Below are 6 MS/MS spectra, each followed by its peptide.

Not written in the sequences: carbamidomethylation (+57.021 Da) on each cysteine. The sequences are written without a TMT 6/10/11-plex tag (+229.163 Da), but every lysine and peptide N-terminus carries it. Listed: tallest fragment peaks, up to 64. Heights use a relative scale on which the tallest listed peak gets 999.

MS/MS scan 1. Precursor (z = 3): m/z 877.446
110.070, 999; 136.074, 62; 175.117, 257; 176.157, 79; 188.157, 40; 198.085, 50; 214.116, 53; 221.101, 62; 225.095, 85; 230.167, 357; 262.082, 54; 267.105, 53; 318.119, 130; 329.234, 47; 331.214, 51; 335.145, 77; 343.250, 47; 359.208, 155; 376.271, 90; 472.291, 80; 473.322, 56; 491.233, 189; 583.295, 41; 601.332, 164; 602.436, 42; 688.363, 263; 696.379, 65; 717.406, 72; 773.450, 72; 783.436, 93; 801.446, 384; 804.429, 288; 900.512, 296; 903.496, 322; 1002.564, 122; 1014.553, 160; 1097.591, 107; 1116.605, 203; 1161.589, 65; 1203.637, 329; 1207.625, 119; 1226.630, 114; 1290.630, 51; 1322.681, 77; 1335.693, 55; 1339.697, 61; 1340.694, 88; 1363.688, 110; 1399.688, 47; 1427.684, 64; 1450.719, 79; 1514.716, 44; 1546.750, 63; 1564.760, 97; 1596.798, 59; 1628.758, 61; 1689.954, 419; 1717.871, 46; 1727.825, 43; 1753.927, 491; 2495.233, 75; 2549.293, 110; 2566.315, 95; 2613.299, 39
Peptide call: ELESLVNM[+15.9949]EHSNVVSLLGVCR 99%
Mods: oxidation on M8; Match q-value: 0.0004
Fragment ions: {"175.117": "y1+", "335.145": "y2+", "491.233": "y4+", "804.429": "y7+", "903.496": "y8+", "1002.564": "y9+", "1116.605": "y10+", "1203.637": "y11+", "1340.694": "y12+", "359.208": "b1+", "472.291": "b2+", "601.332": "b3+", "688.363": "b4+", "801.446": "b5+", "900.512": "b6+", "1014.553": "b7+", "1161.589": "b8+", "1290.630": "b9+", "1427.684": "b10+", "1514.716": "b11+", "1628.758": "b12+", "1727.825": "b13+", "318.119": "y2-NH3+", "1322.681": "y12-H2O+", "783.436": "b5-H2O+", "1097.591": "b8-CH4SO+", "1226.630": "b9-CH4SO+", "1363.688": "b10-CH4SO+", "1450.719": "b11-CH4SO+", "1564.760": "b12-CH4SO+", "331.214": "a1+", "773.450": "a5+", "1399.688": "a10+", "214.116": "internal-VN", "225.095": "internal-HS", "262.082": "internal-NM[+15.9949]", "267.105": "internal-EH", "110.070": "imm(H)", "230.167": "intact tag"}

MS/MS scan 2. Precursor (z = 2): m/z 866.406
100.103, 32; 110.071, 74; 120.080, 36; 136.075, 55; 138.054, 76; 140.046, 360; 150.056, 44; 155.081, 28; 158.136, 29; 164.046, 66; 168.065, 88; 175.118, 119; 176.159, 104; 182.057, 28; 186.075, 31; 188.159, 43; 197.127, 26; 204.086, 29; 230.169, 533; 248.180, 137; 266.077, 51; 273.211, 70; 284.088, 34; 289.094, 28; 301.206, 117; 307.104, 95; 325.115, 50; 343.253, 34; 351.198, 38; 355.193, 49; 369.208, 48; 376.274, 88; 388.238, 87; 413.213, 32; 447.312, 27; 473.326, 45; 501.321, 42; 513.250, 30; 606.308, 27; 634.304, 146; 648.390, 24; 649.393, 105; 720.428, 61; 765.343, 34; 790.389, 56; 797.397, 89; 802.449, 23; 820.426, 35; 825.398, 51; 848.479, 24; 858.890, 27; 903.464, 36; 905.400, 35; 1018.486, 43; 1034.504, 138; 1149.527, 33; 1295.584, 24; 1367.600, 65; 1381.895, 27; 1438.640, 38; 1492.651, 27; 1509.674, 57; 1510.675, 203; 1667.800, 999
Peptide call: ASMDMM[+15.9949]GLYGGPTR 85%; or ASMDM[+15.9949]MGLYGGPTR 5%
Mods: oxidation on M6; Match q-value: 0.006
Fragment ions, taking the likeliest candidate: {"175.118": "y1+", "820.426": "y8+", "301.206": "b1+", "388.238": "b2+", "634.304": "b4+", "765.343": "b5+", "413.213": "y4-NH3+", "903.464": "y9-CH4SO+", "1034.504": "y10-CH4SO+", "1149.527": "y11-CH4SO+", "1367.600": "y13-CH4SO+", "905.400": "b7-CH4SO+", "1018.486": "b8-CH4SO+", "1295.584": "b11-CH4SO+", "1438.640": "b12-H2O+", "273.211": "a1+", "606.308": "a4+", "136.075": "imm(Y)", "230.169": "intact tag"}

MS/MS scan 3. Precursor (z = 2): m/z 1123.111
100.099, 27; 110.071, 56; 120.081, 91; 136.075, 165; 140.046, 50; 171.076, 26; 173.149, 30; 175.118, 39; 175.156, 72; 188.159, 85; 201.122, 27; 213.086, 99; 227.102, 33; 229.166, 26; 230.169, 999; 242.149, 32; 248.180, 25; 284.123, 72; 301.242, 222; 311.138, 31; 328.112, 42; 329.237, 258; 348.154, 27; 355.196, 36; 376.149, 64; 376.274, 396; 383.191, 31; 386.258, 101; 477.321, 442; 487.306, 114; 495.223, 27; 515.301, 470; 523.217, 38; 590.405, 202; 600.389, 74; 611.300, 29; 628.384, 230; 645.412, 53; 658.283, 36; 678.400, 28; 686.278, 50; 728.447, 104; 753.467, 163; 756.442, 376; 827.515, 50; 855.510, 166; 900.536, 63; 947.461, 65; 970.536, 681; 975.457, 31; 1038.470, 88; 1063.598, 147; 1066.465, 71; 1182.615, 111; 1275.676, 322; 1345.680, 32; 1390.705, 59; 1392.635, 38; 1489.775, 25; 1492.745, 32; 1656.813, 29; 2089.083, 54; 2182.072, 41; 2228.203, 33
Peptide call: VGELQVDPDYFYITK 99%
Mods: only the fixed ones; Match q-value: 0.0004
Fragment ions: {"376.274": "y1+", "477.321": "y2+", "590.405": "y3+", "753.467": "y4+", "900.536": "y5+", "1063.598": "y6+", "1275.676": "y8+", "1390.705": "y9+", "1489.775": "y10+", "329.237": "b1+", "386.258": "b2+", "515.301": "b3+", "628.384": "b4+", "756.442": "b5+", "855.510": "b6+", "970.536": "b7+", "1182.615": "b9+", "1345.680": "b10+", "1492.745": "b11+", "301.242": "a1+", "487.306": "a3+", "600.389": "a4+", "728.447": "a5+", "827.515": "a6+", "213.086": "internal-DP", "242.149": "internal-LQ", "311.138": "internal-YF", "328.112": "internal-DPD", "376.149": "internal-PDY", "523.217": "internal-PDYF", "686.278": "internal-PDYFY", "120.081": "imm(F)", "136.075": "imm(Y)", "230.169": "intact tag"}

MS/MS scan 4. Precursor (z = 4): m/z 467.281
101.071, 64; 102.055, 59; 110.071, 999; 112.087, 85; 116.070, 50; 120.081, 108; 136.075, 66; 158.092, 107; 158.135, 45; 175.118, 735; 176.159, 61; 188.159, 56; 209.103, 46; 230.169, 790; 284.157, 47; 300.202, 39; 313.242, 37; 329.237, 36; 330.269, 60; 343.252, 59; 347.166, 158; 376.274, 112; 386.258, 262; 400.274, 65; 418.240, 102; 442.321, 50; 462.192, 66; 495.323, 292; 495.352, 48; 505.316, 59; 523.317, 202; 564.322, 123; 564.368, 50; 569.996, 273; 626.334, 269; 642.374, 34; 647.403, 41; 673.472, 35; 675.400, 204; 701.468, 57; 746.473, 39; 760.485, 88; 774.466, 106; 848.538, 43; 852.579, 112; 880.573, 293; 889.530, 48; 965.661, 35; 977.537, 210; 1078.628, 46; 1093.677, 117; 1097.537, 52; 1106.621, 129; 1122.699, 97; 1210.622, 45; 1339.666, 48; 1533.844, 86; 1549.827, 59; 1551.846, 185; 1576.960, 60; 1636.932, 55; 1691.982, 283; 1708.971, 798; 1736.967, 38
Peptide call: NKFEEIKDR 99%
Mods: only the fixed ones; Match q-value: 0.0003
Fragment ions: {"175.118": "y1+", "647.403": "y3+", "760.485": "y4+", "889.530": "y5+", "701.468": "b2+", "848.538": "b3+", "1106.621": "b5+", "1576.960": "b7+", "1691.982": "b8+", "158.092": "y1-NH3+", "673.472": "a2+", "1078.628": "a5+", "102.055": "imm(E)", "112.087": "imm(R-NH3)", "120.081": "imm(F)", "230.169": "intact tag"}

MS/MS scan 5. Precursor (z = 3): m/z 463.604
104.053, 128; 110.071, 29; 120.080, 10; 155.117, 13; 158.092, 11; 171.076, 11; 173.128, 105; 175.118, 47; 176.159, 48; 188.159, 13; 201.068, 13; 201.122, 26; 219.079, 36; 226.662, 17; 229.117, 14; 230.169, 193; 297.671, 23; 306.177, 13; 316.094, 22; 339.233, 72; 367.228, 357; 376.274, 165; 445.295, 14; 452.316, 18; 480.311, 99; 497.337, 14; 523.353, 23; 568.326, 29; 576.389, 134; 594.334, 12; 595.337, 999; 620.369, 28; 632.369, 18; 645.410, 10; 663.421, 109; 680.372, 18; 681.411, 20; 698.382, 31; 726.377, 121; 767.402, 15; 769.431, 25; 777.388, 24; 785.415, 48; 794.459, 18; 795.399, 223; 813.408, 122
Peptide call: HIDMSISK 99%
Mods: only the fixed ones; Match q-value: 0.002
Fragment ions: {"376.274": "y1+", "576.389": "y3+", "663.421": "y4+", "794.459": "y5+", "367.228": "b1+", "480.311": "b2+", "595.337": "b3+", "726.377": "b4+", "813.408": "b5+", "445.295": "y2-H2O+", "645.410": "y4-H2O+", "795.399": "b5-H2O+", "339.233": "a1+", "452.316": "a2+", "698.382": "a4+", "785.415": "a5+", "173.128": "internal-SI-CO", "201.068": "internal-MS-H2O", "201.122": "internal-SI", "219.079": "internal-MS", "229.117": "internal-ID", "104.053": "imm(M)", "110.071": "imm(H)", "230.169": "intact tag"}

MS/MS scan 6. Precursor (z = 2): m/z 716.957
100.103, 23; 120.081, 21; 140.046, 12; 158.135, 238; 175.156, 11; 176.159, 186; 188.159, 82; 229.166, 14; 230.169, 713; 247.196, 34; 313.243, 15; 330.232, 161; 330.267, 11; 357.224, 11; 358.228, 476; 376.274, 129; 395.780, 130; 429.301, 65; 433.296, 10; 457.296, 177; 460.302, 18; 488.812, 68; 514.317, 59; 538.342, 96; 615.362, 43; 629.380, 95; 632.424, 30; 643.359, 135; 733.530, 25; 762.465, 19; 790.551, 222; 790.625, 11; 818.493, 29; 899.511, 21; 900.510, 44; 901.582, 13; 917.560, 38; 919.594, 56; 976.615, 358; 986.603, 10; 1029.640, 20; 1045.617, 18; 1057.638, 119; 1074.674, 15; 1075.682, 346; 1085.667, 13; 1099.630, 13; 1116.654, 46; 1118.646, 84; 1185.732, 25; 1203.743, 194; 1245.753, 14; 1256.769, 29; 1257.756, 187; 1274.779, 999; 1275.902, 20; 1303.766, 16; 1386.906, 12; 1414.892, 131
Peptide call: QVGEGKK 99%
Mods: only the fixed ones; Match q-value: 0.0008
Fragment ions: {"376.274": "y1+", "733.530": "y2+", "790.551": "y3+", "919.594": "y4+", "460.302": "y4++", "976.615": "y5+", "488.812": "y5++", "1075.682": "y6+", "538.342": "y6++", "358.228": "b1+", "457.296": "b2+", "514.317": "b3+", "643.359": "b4+", "1057.638": "b6+", "901.582": "y4-H2O+", "330.232": "a1+", "429.301": "a2+", "615.362": "a4+", "1029.640": "a6+", "230.169": "intact tag"}

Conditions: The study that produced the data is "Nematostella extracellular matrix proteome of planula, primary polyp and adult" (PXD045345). The sample was taken from Nematostella vectensis. Enzymatic digestion was performed using trypsin. Acquisition instrument: Q Exactive.